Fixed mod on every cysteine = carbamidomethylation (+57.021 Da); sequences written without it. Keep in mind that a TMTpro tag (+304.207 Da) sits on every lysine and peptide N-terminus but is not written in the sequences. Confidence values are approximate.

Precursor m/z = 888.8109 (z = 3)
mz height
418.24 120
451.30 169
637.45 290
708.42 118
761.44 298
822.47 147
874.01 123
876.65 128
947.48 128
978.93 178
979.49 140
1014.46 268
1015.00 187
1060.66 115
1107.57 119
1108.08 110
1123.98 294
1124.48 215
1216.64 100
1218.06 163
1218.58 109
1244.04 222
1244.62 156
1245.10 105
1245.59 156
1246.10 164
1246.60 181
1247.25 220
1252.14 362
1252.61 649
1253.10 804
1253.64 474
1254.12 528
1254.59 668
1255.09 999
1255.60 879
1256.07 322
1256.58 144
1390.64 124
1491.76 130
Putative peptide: INTQWLLTSGTTEANAWK + a sodium ion in place of a proton (+21.982 Da) (site open)
Match probability: 90%
Other possibilities: none
Protein match: Streptavidin (P22629)
Organism: Streptomyces avidinii
Precursor neutral mass: 2663.411 Da
Labelled peaks: b1+ = 418.24; y1+ = 451.30; y2+ = 637.45; y3+ = 708.42; b4+ = 761.44; y4+ = 822.47; b5+ = 947.48; b15++ = 978.93; b16++ = 1014.46; b6+ = 1060.66; b17++ = 1107.57; y17++ = 1123.98; y8+ = 1246.60; y10+ = 1390.64; y11+ = 1491.76

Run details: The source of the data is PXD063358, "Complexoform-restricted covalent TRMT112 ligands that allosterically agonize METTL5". The sample was obtained from Homo sapiens. Sample conditions: strain: Ramos; material: cells; extract: streptavidin enrichment of probe-labelled proteins (protein-directed ABPP); method: TMT multiplex, MS3, Orbitrap; multiplexed conditions: DMSO or competitors FWG-1A, FWG-1B, FWG-2A, FWG-2B (50 µM, 3 h) followed by alkyne probes FWG-3A, FWG-3B, FWG-4A, FWG-4B (10 µM, 1 h); fraction: 10. Protein digestion was performed with trypsin. Fragmented using CID. The fragment scans are low resolution (about ±0.5 m/z).